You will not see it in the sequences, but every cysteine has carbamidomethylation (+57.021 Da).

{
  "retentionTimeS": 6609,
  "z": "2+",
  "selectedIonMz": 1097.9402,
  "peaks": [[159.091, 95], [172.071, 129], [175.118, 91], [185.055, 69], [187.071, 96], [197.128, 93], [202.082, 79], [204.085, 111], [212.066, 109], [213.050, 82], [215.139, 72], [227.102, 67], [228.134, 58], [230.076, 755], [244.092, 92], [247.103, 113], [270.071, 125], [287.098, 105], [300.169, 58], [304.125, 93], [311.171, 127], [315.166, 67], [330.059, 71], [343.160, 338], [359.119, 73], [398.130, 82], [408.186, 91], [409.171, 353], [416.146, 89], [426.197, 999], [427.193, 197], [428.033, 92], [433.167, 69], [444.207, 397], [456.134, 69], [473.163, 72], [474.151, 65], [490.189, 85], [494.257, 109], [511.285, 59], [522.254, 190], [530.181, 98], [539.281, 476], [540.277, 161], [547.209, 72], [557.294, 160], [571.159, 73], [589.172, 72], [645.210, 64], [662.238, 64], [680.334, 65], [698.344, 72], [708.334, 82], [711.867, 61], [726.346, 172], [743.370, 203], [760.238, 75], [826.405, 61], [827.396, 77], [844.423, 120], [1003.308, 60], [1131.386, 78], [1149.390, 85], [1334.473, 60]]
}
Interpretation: DNLTLWTSDQQDDDGGEGNN with an M+1 precursor (70%) / DNLTLWTSDQQ(+0.98)DDDGGEGNN (10%) / DNLTLWTSDQ(+0.98)QDDDGGEGNN (10%)
Precursor neutral mass: 2193.866 Da (M+1 peak)
Fragment matches, assuming the first: 247.103: y(2) | 304.125: y(3) | 433.167: y(4) | 490.189: y(5) | 547.209: y(6) | 662.238: y(7) | 230.076: b(2) | 343.160: b(3) | 444.207: b(4) | 557.294: b(5) | 743.370: b(6) | 844.423: b(7) | 287.098: y(3)-NH3 | 473.163: y(5)-NH3 | 530.181: y(6)-NH3 | 645.210: y(7)-NH3 | 760.238: y(8)-NH3 | 1131.386: y(11)-NH3 | 212.066: b(2)-H2O | 213.050: b(2)-NH3 | 426.197: b(4)-H2O | 539.281: b(5)-H2O | 726.346: b(6)-NH3 | 826.405: b(7)-H2O | 827.396: b(7)-NH3 | 202.082: a(2) | 315.166: a(3) | 172.071: int. GN | 187.071: int. GE | 197.128: int. LT-H2O | 215.139: int. LT | 228.134: int. NL | 244.092: int. DQ | 300.169: int. LW | 359.119: int. QDD | 159.091: immonium W

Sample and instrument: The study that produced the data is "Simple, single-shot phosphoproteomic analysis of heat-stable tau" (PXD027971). The study covers Macaca mulatta and Rattus norvegicus. Sample details: material: dorsolateral prefrontal cortex; time: 28.6 years of age; age group: aged; extract: heat-stable fraction, TiO2 phosphopeptide enrichment. Enzyme: trypsin. Acquisition was done on Q Exactive.